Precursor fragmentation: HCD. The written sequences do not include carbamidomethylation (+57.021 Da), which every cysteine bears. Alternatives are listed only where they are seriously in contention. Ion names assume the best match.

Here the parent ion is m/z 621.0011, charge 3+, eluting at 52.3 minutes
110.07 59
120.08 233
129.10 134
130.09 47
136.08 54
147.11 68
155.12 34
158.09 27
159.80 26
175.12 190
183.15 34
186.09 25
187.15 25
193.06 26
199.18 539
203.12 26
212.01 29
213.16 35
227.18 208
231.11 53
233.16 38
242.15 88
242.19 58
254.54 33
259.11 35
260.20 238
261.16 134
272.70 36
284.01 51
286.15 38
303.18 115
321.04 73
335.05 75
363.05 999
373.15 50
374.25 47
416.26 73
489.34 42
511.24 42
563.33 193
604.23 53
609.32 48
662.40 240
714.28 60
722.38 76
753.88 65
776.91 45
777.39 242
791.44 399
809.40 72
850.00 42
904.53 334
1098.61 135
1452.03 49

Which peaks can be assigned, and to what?
- 110.07: imm H
- 120.08: imm F
- 158.09: y1-NH3
- 175.12: y1
- 199.18: a2
- 227.18: b2
- 233.16: internal FL-CO
- 242.15: internal LQ
- 261.16: internal FL
- 286.15: y2-NH3
- 303.18: y2
- 416.26: y3
- 563.33: y4
- 662.40: y5
- 753.88: y12++
- 791.44: y6
- 809.40: y13-NH3++
- 904.53: y7
- 1098.61: y9

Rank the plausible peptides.
LLQFNM[Oxidation]GHIEVFLQR (0.99)

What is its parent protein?
Glomulin (GLMN, Q92990), residues 312 to 326.

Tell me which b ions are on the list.
b2.

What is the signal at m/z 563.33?
Ion: y4. m/z: 563.33. Corresponds to the last 4 residues (FLQR), charge 1+.